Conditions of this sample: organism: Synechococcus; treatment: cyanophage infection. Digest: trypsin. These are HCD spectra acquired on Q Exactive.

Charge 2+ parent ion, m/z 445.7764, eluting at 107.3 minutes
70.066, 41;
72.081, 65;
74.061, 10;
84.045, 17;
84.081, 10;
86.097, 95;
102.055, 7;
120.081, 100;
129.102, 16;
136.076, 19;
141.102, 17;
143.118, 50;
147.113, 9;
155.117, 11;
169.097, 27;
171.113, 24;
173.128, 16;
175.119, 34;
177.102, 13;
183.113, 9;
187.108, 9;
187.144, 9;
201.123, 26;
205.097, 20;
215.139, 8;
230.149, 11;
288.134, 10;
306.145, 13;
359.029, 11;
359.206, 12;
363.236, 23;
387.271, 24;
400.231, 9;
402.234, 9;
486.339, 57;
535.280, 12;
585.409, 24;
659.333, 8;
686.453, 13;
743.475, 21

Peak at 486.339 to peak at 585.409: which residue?
gap=99.070; residue=valine (V); residue mass=99.068

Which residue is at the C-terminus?
Arginine, R.

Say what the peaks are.
72.08 = immonium V; 74.06 = immonium T; 86.10 = immonium L/I; 120.08 = immonium F; 173.13 = int(TV-CO); 175.12 = y1; 177.10 = a2; 183.11 = int(TV-H2O); 201.12 = int(TV); 205.10 = b2; 288.13 = b3-H2O; 306.15 = b3; 363.24 = y7-H2O^2; 387.27 = y3; 486.34 = y4; 585.41 = y5; 686.45 = y6; 743.48 = y7

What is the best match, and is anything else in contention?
{"FGTVVIVR": 0.99}

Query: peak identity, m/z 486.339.
The signal at m/z 486.339 corresponds to y4, namely the last 4 residues (VIVR), charge 1+.